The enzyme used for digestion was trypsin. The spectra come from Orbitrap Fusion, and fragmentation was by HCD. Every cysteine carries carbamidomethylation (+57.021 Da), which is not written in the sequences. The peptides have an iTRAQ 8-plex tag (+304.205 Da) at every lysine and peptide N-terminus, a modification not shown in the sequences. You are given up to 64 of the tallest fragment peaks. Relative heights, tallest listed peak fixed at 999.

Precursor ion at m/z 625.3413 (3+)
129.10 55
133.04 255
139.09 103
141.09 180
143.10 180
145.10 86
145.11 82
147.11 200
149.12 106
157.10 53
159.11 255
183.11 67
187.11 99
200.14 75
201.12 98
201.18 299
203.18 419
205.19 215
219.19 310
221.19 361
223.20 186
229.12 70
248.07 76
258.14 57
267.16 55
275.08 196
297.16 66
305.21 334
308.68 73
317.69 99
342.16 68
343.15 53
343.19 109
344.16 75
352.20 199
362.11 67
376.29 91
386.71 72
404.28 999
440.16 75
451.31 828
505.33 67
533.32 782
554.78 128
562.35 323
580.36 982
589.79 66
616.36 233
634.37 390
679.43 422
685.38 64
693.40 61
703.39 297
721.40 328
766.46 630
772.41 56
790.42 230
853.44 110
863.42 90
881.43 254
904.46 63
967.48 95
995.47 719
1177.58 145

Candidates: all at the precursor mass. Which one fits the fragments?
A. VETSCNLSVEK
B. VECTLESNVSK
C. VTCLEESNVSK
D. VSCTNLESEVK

The peptide is VETSCNLSVEK (A). Matched b and y fragment ions: 10 for A, 3 for B, 3 for C and 4 for D.

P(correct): 0.99
Peak labels: [(133.04, "imm C(cam)"), (183.11, "internal-LS-H2O"), (187.11, "internal-SV"), (201.12, "internal-LS"), (229.12, "internal-VE"), (248.07, "internal-SC"), (275.08, "internal-CN"), (376.29, "a1"), (404.28, "b1"), (451.31, "y1"), (505.33, "a2"), (533.32, "b2"), (562.35, "y2-H2O"), (580.36, "y2"), (616.36, "b3-H2O"), (634.37, "b3"), (679.43, "y3"), (693.40, "a4"), (703.39, "b4-H2O"), (721.40, "b4"), (766.46, "y4"), (853.44, "a5"), (863.42, "b5-H2O"), (881.43, "b5"), (967.48, "a6"), (995.47, "b6"), (1177.58, "b8-H2O")]